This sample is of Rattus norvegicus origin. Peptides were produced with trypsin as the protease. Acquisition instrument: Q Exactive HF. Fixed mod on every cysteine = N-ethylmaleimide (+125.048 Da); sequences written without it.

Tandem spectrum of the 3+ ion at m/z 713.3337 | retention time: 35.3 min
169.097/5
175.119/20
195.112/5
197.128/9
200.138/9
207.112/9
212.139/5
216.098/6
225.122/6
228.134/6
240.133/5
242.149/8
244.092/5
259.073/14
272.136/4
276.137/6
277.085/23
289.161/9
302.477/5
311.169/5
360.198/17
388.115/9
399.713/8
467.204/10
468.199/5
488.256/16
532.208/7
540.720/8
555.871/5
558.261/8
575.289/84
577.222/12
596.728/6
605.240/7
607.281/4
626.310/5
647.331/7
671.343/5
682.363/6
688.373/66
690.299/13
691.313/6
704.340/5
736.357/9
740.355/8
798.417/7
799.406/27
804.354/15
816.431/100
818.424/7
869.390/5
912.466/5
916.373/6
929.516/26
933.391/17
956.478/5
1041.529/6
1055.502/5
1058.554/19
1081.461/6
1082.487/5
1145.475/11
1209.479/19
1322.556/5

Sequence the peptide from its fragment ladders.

From precursor m/z 713.3337 and charge 3+, the neutral mass comes to 2136.979 Da.

y-ion series, C-terminus onward, starting at 19.018 (water plus a proton):
y1 175.119: +156.101 = R
y2 289.161: +114.042 = N
y3 360.198: +71.037 = A
y4 488.256: +128.058 = Q
y5 575.289: +87.033 = S
y6 688.373: +113.084 = L/I
y7 816.431: +128.058 = Q
y8 929.516: +113.085 = L/I
y9 1058.554: +129.038 = E
Beyond the last y ion, up to the whole peptide (MH+): 1079.43 = a gap, left open

b ions read from the N-terminal end; the starting point is a proton (1.007):
b2 276.137: +275.130 = a gap consistent with F + Q, or K + M(+15.99)
b(n) 577.222: +301.085 = a gap, left open
b(n) 804.354: +227.132 = a gap consistent with A + R, or L/I + N, or Q + V
b(n) 933.391: +129.037 = E
b(n) 1209.479: +276.088 = a gap consistent with E + M(+15.99)
b(n) 1322.556: +113.077 = L/I

Between the cleavages of b 933.391 and y 1058.554, by the precursor mass: 147.05 = M(+15.99)

That gives [gap 275.130][gap 301.085][gap 227.132]EM(ox)ELQLSQANR; these steps do not settle the rest. Any L could be I.

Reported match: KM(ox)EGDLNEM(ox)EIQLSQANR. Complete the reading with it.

KM(ox) weighs 275.130, for the gap of 275.130.
EGD weighs 301.091, for the gap of 301.085.
LN weighs 227.127, for the gap of 227.132.
The whole peptide comes to 2136.978 Da, against 2136.979 measured.

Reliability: 0.99
Fragment assignments: y1 at 175.119; internal-LN-CO at 200.138; b2-CH4SO at 212.139; internal-SQ at 216.098; internal-LN at 228.134; internal-IQ at 242.149; internal-NE at 244.092; internal-M(ox)E-H2O at 259.073; y2-NH3 at 272.136; b2 at 276.137; internal-M(ox)E at 277.085; y2 at 289.161; y3 at 360.198; y7-H2O++ at 399.713; b8++ at 467.204; y4 at 488.256; b9-NH3++ at 532.208; b9++ at 540.720; y5-NH3 at 558.261; y5 at 575.289; b5 at 577.222; b10-NH3++ at 596.728; b10++ at 605.240; b6-CH4SO at 626.310; y6-NH3 at 671.343; y6 at 688.373; b7-CH4SO at 740.355; y7-H2O at 798.417; y7-NH3 at 799.406; b7 at 804.354; y7 at 816.431; b8-NH3 at 916.373; y8 at 929.516; b8 at 933.391; y9-NH3 at 1041.529; y9 at 1058.554; b10-CH4SO at 1145.475; b10 at 1209.479; b11 at 1322.556